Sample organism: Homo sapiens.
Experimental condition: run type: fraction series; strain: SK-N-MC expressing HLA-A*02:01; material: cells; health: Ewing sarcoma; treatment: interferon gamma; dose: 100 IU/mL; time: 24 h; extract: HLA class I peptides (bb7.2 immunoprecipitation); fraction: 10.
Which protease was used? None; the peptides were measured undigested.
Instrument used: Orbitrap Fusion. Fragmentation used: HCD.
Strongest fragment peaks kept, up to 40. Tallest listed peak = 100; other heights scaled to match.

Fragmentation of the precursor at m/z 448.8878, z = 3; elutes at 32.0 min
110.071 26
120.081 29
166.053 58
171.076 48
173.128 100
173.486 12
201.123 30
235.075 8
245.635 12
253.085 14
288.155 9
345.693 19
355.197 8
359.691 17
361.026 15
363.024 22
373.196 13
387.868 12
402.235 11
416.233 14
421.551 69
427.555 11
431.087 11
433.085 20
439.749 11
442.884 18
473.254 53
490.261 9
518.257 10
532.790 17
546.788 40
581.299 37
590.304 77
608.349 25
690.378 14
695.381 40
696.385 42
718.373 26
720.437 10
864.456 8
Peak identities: 166.053: y1, 253.085: y2, 201.123: b2, 718.373: b6, 359.691: b6++, 416.233: b7++, 473.254: b8++, 546.788: b9++, 590.304: b10++, 235.075: y2-H2O, 581.299: b10-H2O++, 173.128: a2, 690.378: a6, 427.555: precursor-CH4SO+++, 442.884: precursor-H2O+++, 518.257: internal HRSH, 110.071: immonium H, 120.081: immonium F
Sequences that fit:
1. SLHRSHLNFSM(+15.99) (secure, 99%)
Molecular formula: C57H89N19O17S
Bonds covered: 6 of 10
Neutral mass: 1343.642 Da
Stretches of unproven order: S1-L2, H3-H6